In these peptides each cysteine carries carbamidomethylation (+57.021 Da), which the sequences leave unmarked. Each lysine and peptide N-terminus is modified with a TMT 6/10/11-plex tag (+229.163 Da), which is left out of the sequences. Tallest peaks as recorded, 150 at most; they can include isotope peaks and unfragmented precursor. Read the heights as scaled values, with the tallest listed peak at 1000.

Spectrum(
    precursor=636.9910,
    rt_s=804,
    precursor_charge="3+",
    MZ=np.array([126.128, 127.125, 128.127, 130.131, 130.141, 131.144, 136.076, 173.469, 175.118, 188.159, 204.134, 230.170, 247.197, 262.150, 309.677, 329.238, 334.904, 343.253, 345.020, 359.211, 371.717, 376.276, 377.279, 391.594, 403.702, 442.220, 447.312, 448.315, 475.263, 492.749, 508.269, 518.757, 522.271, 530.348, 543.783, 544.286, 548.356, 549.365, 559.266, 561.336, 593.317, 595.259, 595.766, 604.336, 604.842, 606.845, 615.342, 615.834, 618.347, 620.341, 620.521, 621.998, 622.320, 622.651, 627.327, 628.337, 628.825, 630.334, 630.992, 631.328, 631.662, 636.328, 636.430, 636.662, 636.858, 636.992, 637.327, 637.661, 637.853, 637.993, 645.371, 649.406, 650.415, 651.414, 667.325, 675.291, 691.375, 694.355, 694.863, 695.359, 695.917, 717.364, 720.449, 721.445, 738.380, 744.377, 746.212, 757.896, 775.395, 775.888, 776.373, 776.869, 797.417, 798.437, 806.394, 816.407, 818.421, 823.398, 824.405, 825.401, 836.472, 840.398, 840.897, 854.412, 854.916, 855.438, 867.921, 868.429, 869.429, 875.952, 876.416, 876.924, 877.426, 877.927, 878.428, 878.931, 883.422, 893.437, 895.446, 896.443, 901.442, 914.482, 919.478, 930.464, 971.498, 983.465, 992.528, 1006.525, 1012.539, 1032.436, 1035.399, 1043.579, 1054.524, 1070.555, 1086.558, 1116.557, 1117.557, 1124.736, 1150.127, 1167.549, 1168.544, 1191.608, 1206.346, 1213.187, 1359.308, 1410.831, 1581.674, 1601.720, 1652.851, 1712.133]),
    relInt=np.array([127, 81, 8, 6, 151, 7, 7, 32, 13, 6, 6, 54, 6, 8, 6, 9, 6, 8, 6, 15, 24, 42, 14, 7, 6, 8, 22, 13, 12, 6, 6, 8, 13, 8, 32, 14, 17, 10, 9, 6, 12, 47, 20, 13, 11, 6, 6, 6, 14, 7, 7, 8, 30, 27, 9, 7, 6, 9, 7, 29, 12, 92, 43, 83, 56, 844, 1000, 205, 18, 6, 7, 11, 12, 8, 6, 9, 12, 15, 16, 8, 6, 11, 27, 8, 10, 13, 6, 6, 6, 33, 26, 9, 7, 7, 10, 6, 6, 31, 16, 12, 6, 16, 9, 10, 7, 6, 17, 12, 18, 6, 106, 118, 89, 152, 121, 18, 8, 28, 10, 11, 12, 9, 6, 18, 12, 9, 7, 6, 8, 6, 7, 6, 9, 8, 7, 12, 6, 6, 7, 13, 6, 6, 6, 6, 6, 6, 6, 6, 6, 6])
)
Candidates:
* EYATEASADATTAK with a sodium ion in place of a proton (+21.982 Da) (unlocalised) (confidence 0.90)
Protein's organism: Chlamydomonas reinhardtii | Measured neutral mass: 1907.951 Da
Fragment matches: 126.13 -> tag reporter | 127.13 -> tag reporter | 128.13 -> tag reporter | 130.13 -> tag reporter | 130.14 -> tag reporter | 131.14 -> tag reporter | 136.08 -> Y immonium | 230.17 -> whole tag | 359.21 -> b1 | 376.28 -> y1 | 377.28 -> y1 isotope | 447.31 -> y2 | 448.32 -> y2 isotope | 508.27 -> y8++ | 522.27 -> b2 | 530.35 -> y3-H2O | 543.78 -> y9++ | 544.29 -> y9++ isotope | 548.36 -> y3 | 593.32 -> b3 | 630.99 -> parent-H2O+++ | 636.99 -> parent+++ | 637.33 -> parent+++ isotope | 637.66 -> parent+++ 2nd isotope | 637.99 -> parent+++ 3rd isotope | 649.41 -> y4 | 694.36 -> b4 | 695.36 -> b4 isotope | 720.45 -> y5 | 775.89 -> y13++ | 823.40 -> b5 | 824.41 -> b5 isotope | 876.42 -> b6-H2O | 877.43 -> b6-H2O isotope | 1086.56 -> y9

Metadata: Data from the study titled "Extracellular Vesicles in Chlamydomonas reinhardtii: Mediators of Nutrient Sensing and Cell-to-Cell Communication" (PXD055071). The sample material stems from Chlamydomonas reinhardtii. The study examines extracellular vesicles released by the green microalga Chlamydomonas reinhardtii at different growth stages and under nitrogen depletion. EV proteomes were compared across logarithmic growth, nitrogen depletion and plateau (stationary) stage cultures, each in triplicate. Recorded for this sample: material: extracellular vesicles from culture medium. The sample was digested using trypsin. Note that the data were acquired on Orbitrap Fusion with HCD fragmentation.